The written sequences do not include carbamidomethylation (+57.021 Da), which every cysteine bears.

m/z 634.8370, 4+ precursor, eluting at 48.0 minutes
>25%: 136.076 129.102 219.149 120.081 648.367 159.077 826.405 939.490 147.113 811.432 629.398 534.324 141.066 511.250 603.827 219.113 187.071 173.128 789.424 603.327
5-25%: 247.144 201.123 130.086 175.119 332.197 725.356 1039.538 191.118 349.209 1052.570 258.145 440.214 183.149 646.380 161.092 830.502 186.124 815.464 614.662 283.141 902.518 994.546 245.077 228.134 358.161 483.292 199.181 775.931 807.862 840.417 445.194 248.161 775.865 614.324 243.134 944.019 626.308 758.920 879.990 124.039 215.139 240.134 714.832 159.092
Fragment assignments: 147.113 = y1, 629.398 = y6, 789.424 = y7, 902.518 = y8, 758.920 = y13++, 815.464 = y14++, 879.990 = y15++, 944.019 = y16++, 994.546 = y17++, 247.144 = b2, 129.102 = y1-H2O, 130.086 = y1-NH3, 219.149 = a2, 240.134 = int. LSG-H2O, 258.145 = int. LSG, 483.292 = int. PLSGK, 120.081 = imm(F), 159.092 = imm(W)
Possible sequences: {"FVTSNTQELGKDKWLCPLSGKK": 0.90}
Modifications: only the fixed ones
Elemental formula: C113H182N30O34S
Intensity explained: 32%
Cleavages seen: 10 of 21
Source protein: Serrate RNA effector molecule homolog (SRRT, Q9BXP5)
Position in protein: 700-721
Measured neutral mass: 2535.319 Da
Order not shown by the fragments: F1-V2, T3-N5, G10-W14, P17-K21

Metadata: Organism of origin: Homo sapiens. Recorded for this sample: clinical group: histologically normal; time: fetal; material: ovary; extract: basic reversed-phase peptide fractionation; method: basic reversed-phase fractionation, LTQ Orbitrap Elite; fraction: 01. The peptides come from proteins digested with trypsin. The experiment used HCD for fragmentation.